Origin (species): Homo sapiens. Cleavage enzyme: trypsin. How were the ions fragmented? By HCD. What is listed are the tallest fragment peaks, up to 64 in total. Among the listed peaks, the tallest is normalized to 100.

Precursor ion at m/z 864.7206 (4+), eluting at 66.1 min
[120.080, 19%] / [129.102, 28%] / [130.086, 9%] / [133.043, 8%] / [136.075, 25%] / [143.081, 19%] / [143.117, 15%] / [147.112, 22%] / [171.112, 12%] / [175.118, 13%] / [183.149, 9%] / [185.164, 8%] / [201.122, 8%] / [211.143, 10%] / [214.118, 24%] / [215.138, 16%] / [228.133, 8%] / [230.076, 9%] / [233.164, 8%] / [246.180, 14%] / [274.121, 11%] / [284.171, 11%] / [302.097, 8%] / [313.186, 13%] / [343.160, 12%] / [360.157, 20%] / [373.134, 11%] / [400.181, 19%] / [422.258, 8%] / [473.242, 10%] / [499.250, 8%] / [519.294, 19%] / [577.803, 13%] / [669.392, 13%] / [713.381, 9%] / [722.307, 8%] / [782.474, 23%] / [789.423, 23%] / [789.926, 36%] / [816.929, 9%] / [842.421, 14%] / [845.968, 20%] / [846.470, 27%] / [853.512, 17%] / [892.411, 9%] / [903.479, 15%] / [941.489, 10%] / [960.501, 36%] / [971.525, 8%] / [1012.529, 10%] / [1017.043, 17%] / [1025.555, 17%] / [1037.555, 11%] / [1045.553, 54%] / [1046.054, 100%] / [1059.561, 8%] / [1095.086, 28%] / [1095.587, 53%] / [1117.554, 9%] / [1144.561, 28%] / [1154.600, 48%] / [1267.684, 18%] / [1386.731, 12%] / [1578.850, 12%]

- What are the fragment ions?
  120.08,Imm-F
129.10,y1-H2O
130.09,y1-NH3
133.04,Imm-C(cam)
143.08,b2
143.12,internal AV-CO
147.11,y1
171.11,internal AV
201.12,internal LS
214.12,b3
228.13,internal IN
230.08,internal ND
246.18,y2
274.12,internal IC(cam)
302.10,internal GDE
313.19,b4
343.16,internal IND
373.13,internal AGDE
400.18,internal GIND
519.29,y4
577.80,b12++
669.39,b7
782.47,b8
789.42,y14++
789.93,y14++ iso1
845.97,y15++
846.47,y15++ iso1
853.51,b9
903.48,y16++
1017.04,y18++
1025.56,b11
1045.55,y19++
1046.05,y19++ iso1
1095.09,y20++
1095.59,y20++ iso1
1154.60,b12
1267.68,b13

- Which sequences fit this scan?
  AAAVDKLLAGDEIVGINDIGLSGFRQEAIC(cam)LVK, 98%

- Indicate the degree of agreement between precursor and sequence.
  The calculated m/z comes out at 864.7196, for an error of +1.1 ppm.

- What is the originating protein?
  Protein Shroom2 (SHROOM2, Q13796), residues 62 to 94.

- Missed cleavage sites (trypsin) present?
  Missed after K6 and R25; count 2.